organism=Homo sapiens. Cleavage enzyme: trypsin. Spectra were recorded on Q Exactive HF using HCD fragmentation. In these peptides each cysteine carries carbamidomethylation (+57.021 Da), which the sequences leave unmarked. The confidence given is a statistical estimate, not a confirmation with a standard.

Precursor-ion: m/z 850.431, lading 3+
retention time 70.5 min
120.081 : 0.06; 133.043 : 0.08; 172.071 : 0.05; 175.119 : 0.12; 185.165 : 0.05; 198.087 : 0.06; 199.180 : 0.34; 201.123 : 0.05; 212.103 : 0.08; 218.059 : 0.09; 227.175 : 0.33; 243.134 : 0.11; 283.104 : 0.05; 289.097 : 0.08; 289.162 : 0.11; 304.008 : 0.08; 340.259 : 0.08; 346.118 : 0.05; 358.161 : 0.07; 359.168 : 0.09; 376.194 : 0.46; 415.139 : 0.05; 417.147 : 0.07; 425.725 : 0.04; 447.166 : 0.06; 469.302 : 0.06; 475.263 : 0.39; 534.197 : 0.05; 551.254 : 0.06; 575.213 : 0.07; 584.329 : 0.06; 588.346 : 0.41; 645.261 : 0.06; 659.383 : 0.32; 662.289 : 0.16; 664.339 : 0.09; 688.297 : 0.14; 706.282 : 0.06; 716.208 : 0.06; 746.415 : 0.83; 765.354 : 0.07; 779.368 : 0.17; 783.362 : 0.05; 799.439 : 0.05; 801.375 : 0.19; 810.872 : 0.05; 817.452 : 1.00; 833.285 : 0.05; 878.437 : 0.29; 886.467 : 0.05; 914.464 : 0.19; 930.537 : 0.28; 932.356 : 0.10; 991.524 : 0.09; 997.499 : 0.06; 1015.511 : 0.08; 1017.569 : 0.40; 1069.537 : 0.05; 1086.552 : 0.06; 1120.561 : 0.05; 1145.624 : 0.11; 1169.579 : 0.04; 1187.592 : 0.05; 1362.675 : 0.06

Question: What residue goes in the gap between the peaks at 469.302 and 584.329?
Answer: The difference is 115.027, which corresponds to aspartate (D), residue mass 115.027.

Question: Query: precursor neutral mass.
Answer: 2548.271 Da. Working: subtract the proton mass 1.00728 from the m/z, then multiply by 3.

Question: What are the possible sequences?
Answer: LILEDCGITATGCQSLASALVSNR (0.99)

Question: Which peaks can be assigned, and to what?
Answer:
- 175.119: y1
- 289.162: y2
- 376.194: y3
- 475.263: y4
- 588.346: y5
- 659.383: y6
- 746.415: y7
- 817.452: y8
- 930.537: y9
- 1017.569: y10
- 1145.624: y11
- 1362.675: y13
- 227.175: b2
- 340.259: b3
- 469.302: b4
- 584.329: b5
- 801.375: b7
- 914.464: b8
- 1015.511: b9
- 1086.552: b10
- 1187.592: b11
- 359.168: y3-17
- 799.439: y8-18
- 997.499: b9-18
- 1169.579: b11-18
- 199.180: a2
- 886.467: a8
- 201.123: internal SL
- 218.059: internal CG
- 243.134: internal LE
- 289.097: internal CQ
- 346.118: internal GCQ
- 358.161: internal LED
- 447.166: internal TGCQ
- 133.043: imm C(cam)

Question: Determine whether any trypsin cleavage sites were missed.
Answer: Count: 0.

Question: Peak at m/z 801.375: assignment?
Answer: The ion b7 gives the peak at m/z 801.375; it corresponds to the first 7 residues (LILEDCG), charge 1+.